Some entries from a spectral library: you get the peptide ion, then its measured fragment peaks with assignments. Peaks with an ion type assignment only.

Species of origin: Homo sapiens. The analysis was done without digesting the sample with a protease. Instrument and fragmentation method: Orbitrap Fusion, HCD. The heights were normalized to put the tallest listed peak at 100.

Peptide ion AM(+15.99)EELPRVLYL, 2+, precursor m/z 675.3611
(1131.645, 84) y9
(1055.561, 55) b9
(1002.602, 27) y8
(873.559, 34) y7
(760.474, 100) y6
(643.363, 21) parent-64^2+
(609.815, 42) b10^2+
(590.251, 24) b5
(295.166, 36) y2
(219.080, 23) b2
(155.081, 19) b2-64
(136.075, 95) immonium Y
Conf.: high, 99%

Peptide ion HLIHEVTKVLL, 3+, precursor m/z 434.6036
(830.451, 6) b7
(812.441, 7) b7-18
(801.511, 5) y7
(729.404, 10) b6
(672.466, 9) y6
(630.336, 12) b5
(585.854, 7) b10^2+
(573.397, 9) y5
(529.312, 7) b9^2+
(501.294, 21) b4
(493.277, 4) int. LIHE
(479.778, 8) b8^2+
(473.299, 9) a4
(470.772, 5) b8-18^2+
(442.303, 4) int. TKVL
(428.599, 6) parent-18^3+
(428.286, 5) int. VTKV
(415.731, 4) b7^2+
(406.725, 6) b7-18^2+
(380.193, 8) int. IHE
(366.177, 5) int. HEV
(365.205, 8) b6^2+
(364.234, 30) b3
(346.224, 37) b3-18
(329.218, 7) int. VTK
(315.672, 27) b5^2+
(311.208, 6) int. VTK-18
(267.108, 9) int. HE
(251.150, 80) b2
(249.098, 4) int. HE-18
(245.186, 10) y2
(230.150, 20) int. TK
(223.155, 34) a2
(212.139, 4) int. TK-18
(201.123, 7) int. VT
(132.102, 18) y1
(110.071, 100) immonium H
(102.055, 16) immonium E
Conf.: high, 99%

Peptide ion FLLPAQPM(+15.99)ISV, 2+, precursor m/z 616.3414
(1027.563, 34) b9
(971.524, 5) y9
(914.480, 17) b8
(858.438, 79) y8
(690.347, 6) y6
(670.393, 77) b6
(654.328, 12) int. PAQPM(+15.99)I
(653.367, 5) b6-17
(562.291, 100) y5
(542.334, 10) b5
(541.244, 11) int. PAQPM(+15.99)
(498.292, 8) y5-64
(445.212, 13) int. PM(+15.99)IS
(410.240, 8) int. LPAQ
(374.244, 40) b3
(358.179, 19) int. PM(+15.99)I
(318.203, 5) y3
(297.156, 38) int. PAQ
(261.160, 70) b2
(245.096, 41) int. PM(+15.99)
(233.165, 56) a2
(205.118, 44) y2
(201.124, 6) int. IS
(169.097, 8) int. PA
(141.102, 5) int. PA-28
(120.081, 38) immonium F
(118.086, 11) y1
(101.071, 9) immonium Q
(86.096, 42) immonium L/I
Conf.: high, 99%

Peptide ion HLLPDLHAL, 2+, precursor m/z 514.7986
(891.529, 3) y8
(778.446, 14) y7
(760.434, 2) y7-18
(689.398, 19) b6
(665.362, 11) y6
(661.403, 4) a6
(647.352, 4) y6-18
(576.315, 19) b5
(558.304, 2) b5-18
(548.320, 4) a5
(534.268, 4) int. PDLHA
(505.793, 2) parent-18^2+
(463.230, 6) int. PDLH
(453.282, 9) y4
(449.251, 11) b8^2+
(439.256, 2) int. LLPD
(413.733, 14) b7^2+
(364.235, 12) b3
(346.224, 24) b3-18
(340.198, 9) y3
(326.171, 6) int. LPD
(322.188, 4) y3-18
(251.150, 44) b2
(229.119, 2) int. DL
(223.156, 28) a2
(213.087, 6) int. PD
(209.103, 7) int. HA
(203.139, 2) y2
(201.124, 3) int. DL-28
(185.129, 2) y2-18
(181.108, 3) int. HA-28
(132.102, 8) y1
(110.071, 100) immonium H
(86.096, 23) immonium L/I
Conf.: high, 99%